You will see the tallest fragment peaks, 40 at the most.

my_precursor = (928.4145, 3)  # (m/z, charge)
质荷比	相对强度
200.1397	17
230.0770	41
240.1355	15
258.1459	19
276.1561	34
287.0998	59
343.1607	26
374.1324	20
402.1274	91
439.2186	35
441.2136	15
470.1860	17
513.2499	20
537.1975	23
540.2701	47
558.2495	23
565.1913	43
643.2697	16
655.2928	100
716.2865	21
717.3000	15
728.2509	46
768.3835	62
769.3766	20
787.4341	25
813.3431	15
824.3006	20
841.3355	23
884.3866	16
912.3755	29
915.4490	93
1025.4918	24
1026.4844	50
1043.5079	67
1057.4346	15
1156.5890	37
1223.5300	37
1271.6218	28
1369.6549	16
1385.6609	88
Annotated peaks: 276.1561: y(2)+ +EK, 439.2186: y(3)+ +Y, 540.2701: y(4)+ +T, 655.2928: y(5)+ +D, 768.3835: y(6)+ +I, 915.4490: y(7)+ +F, 1043.5079: y(8)+ +Q, 1156.5890: y(9)+ +I, 1271.6218: y(10)+ +D, 1385.6609: y(11)+ +N, 287.0998: b(2)+ +[Carbamidomethyl]-ND, 402.1274: b(3)+ +D, 565.1913: b(4)+ +Y, 728.2509: b(5)+ +Y, 841.3355: b(6)+ +L, 912.3755: b(7)+ +A, 258.1459: y(2)-H2O+, 1025.4918: y(8)-H2O+, 1026.4844: y(8)-NH3+, 513.2499: y(8)-H2O++, 374.1324: a(3)+, 537.1975: a(4)+, 813.3431: a(6)+, 884.3866: a(7)+, 230.0770: internal-DN, 343.1607: internal-DNI
Proposed peptide: [Carbamidomethyl]-NDDYYLASGDNINDIQFIDTYEK
Match confidence: 0.60
Other candidates: ND[Carbamidomethyl]DYYLASGDNINDIQFIDTYEK (prob. 0.10); NDD[Carbamidomethyl]YYLASGDNINDIQFIDTYEK (prob. 0.05); anything else (prob. 0.25)
Precursor neutral mass: 2782.222 Da

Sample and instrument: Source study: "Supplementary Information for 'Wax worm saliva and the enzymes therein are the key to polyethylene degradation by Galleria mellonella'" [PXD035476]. The analysed material came from Galleria mellonella. Digested with trypsin. Acquisition instrument: Q Exactive HF.